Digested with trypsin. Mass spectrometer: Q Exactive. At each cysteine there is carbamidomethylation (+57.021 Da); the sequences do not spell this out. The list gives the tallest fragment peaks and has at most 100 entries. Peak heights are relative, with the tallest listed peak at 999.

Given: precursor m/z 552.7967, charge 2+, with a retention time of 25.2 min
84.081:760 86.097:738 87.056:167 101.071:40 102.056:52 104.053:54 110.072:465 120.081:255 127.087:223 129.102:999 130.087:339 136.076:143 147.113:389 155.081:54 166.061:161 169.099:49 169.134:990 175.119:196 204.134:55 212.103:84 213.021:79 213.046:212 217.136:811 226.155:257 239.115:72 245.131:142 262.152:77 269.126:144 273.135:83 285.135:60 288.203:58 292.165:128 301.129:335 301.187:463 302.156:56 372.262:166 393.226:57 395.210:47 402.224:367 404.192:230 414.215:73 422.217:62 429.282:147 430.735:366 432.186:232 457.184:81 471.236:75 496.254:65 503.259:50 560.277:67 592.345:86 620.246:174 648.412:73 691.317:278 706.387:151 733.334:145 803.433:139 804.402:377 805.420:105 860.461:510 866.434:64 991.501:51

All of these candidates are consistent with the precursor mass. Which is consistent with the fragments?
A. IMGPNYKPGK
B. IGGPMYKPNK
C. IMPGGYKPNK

A
b and y ions matched in the spectrum: 15 for A, 3 for B and 7 for C.

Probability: 0.99
Explained peaks: 84.081 is Imm-K-NH3 | 86.097 is Imm-L/I | 87.056 is Imm-N | 104.053 is Imm-M | 127.087 is internal GP-CO | 129.102 is y1-H2O | 130.087 is y1-NH3 | 136.076 is Imm-Y | 147.113 is y1 | 155.081 is internal GP | 204.134 is y2 | 212.103 is internal PN | 217.136 is a2 | 226.155 is internal KP | 245.131 is b2 | 269.126 is internal GPN | 292.165 is internal YK | 301.187 is y3 | 302.156 is b3 | 402.224 is y7++ | 422.217 is y8-NH3++ | 429.282 is y4 | 430.735 is y8++ | 432.186 is internal GPNY | 496.254 is y9++ | 503.259 is internal PNYK | 592.345 is y5 | 706.387 is y6 | 803.433 is y7 | 804.402 is b7 | 860.461 is y8 | 991.501 is y9